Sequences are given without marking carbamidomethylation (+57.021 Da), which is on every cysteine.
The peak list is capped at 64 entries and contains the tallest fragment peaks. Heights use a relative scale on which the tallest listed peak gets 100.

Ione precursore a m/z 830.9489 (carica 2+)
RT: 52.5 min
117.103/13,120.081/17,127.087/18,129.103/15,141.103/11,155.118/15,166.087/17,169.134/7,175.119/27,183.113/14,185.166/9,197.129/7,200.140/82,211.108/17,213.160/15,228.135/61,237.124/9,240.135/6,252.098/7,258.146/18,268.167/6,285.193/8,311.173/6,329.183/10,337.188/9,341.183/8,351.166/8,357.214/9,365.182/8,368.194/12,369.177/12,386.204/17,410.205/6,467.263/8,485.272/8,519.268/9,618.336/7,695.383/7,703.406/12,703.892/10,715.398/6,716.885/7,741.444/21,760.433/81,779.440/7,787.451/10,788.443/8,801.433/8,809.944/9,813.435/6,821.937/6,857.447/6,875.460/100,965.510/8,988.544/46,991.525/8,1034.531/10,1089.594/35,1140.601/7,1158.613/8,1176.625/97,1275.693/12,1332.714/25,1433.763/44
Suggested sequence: VQTGVSTIDGTNTLVR (99%)
Molecular formula: C69H121N21O26
Error: +2.5 ppm
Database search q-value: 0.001
Protein's organism: Methanococcus maripaludis
Specificity: one end was not made by the enzyme
Ion assignments: 175.119 = y(1) | 703.406 = y(6) | 760.433 = y(7) | 875.460 = y(8) | 988.544 = y(9) | 1089.594 = y(10) | 1176.625 = y(11) | 1275.693 = y(12) | 1332.714 = y(13) | 1433.763 = y(14) | 228.135 = b(2) | 329.183 = b(3) | 386.204 = b(4) | 485.272 = b(5) | 857.447 = y(8)-H2O | 1158.613 = y(11)-H2O | 211.108 = b(2)-NH3 | 311.173 = b(3)-H2O | 368.194 = b(4)-H2O | 369.177 = b(4)-NH3 | 467.263 = b(5)-H2O | 200.140 = a(2) | 821.937 = precursor-H2O 2+ | 185.166 = int LV-CO | 213.160 = int LV | 240.135 = int TGV-H2O | 258.146 = int TGV

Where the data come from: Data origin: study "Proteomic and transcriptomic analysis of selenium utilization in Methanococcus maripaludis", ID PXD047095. Species of origin: Methanococcus maripaludis. Conditions of this sample: strain: JJ (DSM 2067); genome: CP026606; material: cells; medium: McSe medium. Proteins were proteolysed with trypsin. The peptide ions were fragmented by HCD; the mass spectrometer was Q Exactive.